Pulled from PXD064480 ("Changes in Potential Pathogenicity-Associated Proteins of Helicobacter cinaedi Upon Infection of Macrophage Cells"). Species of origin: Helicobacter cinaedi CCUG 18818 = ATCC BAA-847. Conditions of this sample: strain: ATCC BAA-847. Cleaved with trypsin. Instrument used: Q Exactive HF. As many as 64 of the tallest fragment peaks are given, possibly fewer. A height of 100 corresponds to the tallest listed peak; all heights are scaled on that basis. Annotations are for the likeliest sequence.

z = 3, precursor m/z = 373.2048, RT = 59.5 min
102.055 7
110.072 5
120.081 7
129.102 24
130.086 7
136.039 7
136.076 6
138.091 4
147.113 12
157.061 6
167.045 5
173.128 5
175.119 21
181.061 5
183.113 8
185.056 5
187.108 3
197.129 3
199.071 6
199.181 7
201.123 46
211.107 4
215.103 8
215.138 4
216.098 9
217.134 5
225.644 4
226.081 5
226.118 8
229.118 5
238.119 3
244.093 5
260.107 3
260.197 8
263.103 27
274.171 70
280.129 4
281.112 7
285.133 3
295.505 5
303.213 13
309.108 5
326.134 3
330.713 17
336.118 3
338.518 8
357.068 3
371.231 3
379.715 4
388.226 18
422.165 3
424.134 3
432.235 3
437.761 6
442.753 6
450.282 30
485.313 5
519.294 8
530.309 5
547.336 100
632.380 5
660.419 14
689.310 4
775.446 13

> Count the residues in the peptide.
Residue count: 9.

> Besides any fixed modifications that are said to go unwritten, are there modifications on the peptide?
The answer is no.

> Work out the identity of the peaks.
{"y1": 175.119, "y2": 303.213, "y3": 450.282, "y3++": 225.644, "y4": 547.336, "y4++": 274.171, "y5": 660.419, "y5++": 330.713, "y6": 775.446, "y6++": 388.226, "y7++": 437.761, "b2": 244.093, "y3-NH3++": 217.134, "y4-NH3": 530.309, "y6-NH3++": 379.715, "b2-H2O": 226.081, "b3-NH3": 326.134, "a2": 216.098, "internal VD-CO": 187.108, "internal EV-CO": 201.123, "internal EV-H2O": 211.107, "internal VD": 215.103, "internal EV": 229.118, "imm E": 102.055, "imm F": 120.081}

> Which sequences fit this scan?
NEVDLPFKR
Est. probability: 99%

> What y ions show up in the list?
y1, y2, y3, y4, y5, y6 and y7.